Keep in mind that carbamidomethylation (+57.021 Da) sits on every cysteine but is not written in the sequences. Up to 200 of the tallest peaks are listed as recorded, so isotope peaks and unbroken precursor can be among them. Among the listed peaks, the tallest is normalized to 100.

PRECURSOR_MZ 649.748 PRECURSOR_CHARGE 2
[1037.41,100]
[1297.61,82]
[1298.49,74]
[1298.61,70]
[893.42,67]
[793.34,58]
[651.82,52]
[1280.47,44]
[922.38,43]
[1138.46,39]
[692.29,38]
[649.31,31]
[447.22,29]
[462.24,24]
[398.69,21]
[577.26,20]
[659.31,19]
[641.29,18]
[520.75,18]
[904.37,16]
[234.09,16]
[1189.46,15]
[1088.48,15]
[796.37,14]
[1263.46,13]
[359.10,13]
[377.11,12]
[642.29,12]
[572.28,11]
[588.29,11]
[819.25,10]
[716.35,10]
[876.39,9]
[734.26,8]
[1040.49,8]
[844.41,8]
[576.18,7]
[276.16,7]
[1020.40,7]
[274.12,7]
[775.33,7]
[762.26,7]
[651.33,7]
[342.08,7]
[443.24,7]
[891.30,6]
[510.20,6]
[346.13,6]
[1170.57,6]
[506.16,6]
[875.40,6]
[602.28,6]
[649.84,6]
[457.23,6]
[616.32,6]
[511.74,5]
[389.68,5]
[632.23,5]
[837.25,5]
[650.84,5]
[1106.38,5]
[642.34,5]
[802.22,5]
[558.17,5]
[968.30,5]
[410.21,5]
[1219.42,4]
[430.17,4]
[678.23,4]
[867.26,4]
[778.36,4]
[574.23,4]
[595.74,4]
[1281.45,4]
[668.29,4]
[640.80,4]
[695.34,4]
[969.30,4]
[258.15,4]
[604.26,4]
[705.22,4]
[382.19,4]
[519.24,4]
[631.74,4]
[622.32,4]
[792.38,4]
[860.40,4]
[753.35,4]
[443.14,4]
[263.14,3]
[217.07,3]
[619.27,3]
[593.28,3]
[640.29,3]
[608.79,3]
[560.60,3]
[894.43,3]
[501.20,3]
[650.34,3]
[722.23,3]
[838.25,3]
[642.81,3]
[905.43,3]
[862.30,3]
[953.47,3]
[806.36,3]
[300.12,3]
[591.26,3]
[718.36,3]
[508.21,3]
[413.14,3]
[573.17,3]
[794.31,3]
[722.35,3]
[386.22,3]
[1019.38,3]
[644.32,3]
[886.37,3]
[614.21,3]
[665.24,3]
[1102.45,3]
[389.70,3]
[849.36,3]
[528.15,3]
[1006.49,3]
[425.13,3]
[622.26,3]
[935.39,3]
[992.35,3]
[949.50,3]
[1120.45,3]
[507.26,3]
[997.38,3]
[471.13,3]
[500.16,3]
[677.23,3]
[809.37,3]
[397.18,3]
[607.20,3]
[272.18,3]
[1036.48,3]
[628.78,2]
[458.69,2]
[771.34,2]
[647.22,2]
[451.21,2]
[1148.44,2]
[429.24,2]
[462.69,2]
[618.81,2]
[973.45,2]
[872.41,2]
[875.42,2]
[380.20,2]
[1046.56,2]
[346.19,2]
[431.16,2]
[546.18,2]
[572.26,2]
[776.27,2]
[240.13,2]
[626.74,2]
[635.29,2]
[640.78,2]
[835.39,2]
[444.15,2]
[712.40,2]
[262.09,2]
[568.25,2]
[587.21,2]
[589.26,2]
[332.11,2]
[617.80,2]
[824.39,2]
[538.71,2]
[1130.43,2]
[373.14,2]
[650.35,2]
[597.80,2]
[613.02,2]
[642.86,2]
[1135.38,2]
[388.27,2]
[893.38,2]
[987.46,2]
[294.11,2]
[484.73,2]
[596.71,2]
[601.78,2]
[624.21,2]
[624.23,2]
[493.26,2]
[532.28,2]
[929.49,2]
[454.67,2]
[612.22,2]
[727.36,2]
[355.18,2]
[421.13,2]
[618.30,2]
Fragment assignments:
| m/z | ion |
|---|---|
| 276.16 | y(2) |
| 462.24 | y(3) |
| 577.26 | y(4) |
| 692.29 | y(5) |
| 793.34 | y(6) |
| 922.38 | y(7) |
| 1037.41 | y(8) |
| 1138.46 | y(9) |
| 262.09 | b(2) |
| 377.11 | b(3) |
| 506.16 | b(4) |
| 607.20 | b(5) |
| 722.23 | b(6) |
| 837.25 | b(7) |
| 258.15 | y(2)-H2O |
| 775.33 | y(6)-H2O |
| 904.37 | y(7)-H2O |
| 510.20 | y(8)-H2O++ |
| 1120.45 | y(9)-H2O |
| 359.10 | b(3)-H2O |
| 819.25 | b(7)-H2O |
| 234.09 | a(2) |
| 1298.49 | prec |
| 332.11 | int(TDD) |
| 346.13 | int(TDE) |
| 431.16 | int(DWE) |
| 546.18 | int(DDWE) |
| 838.25 | b(7) isotope |
Ranking:
* CTDETDDWEK [0.99]
Theoretical neutral mass: 1297.4769 Da
Cleavages seen: 8 of 9
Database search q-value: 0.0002
Neutral mass: 1297.481 Da

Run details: The biological material was derived from Adineta vaga. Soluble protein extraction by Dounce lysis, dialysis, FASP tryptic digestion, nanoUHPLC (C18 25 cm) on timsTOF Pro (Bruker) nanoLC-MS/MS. The sample: material: whole animal soluble protein extract. For digestion, trypsin was used. MS used: timsTOF Pro.